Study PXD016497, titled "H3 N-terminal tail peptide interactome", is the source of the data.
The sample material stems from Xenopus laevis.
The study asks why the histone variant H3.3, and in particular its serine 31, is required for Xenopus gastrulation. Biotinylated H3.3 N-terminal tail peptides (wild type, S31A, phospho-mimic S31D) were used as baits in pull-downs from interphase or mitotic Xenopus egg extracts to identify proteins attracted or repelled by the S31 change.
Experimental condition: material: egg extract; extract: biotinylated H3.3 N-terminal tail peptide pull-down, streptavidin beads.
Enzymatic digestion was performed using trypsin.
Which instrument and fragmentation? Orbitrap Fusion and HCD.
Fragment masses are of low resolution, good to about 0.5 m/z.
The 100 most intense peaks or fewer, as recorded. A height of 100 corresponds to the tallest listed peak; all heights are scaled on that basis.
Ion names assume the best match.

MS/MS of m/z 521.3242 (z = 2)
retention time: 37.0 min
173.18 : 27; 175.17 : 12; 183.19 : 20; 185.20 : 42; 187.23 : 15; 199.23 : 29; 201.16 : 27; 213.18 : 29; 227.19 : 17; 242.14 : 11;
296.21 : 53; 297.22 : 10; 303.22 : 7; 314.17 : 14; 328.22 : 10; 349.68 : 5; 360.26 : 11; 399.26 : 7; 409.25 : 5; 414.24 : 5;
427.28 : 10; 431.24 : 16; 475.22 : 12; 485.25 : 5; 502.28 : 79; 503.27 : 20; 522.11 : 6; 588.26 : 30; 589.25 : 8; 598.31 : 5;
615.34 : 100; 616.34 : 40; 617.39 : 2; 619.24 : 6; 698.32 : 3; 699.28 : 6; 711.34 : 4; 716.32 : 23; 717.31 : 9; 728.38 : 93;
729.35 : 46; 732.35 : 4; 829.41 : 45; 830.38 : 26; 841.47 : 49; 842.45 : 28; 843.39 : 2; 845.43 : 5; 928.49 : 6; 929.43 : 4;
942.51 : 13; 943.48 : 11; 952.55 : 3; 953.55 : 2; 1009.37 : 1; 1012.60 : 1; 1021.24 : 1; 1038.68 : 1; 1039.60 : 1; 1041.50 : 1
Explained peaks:
175.17 y1
303.22 y2
431.24 y3
502.28 y4
615.34 y5
728.38 y6
841.47 y7
942.51 y8
201.16 b2
314.17 b3
427.28 b4
414.24 y3-NH3
485.25 y4-NH3
598.31 y5-NH3
183.19 b2-H2O
296.21 b3-H2O
409.25 b4-H2O
173.18 a2
399.26 a4
503.27 y4+i
616.34 y5+i
729.35 y6+i
842.45 y7+i
Leading candidate: VTILIAQQR
Probability: 0.99
Mods: none | Formula: C46H84N14O13 | Calculated monoisotopic mass: 1040.6342 Da | Bonds covered: 8 of 8 | Organism: Xenopus laevis | Neutral mass: 1040.634 Da | Order not shown by the fragments: none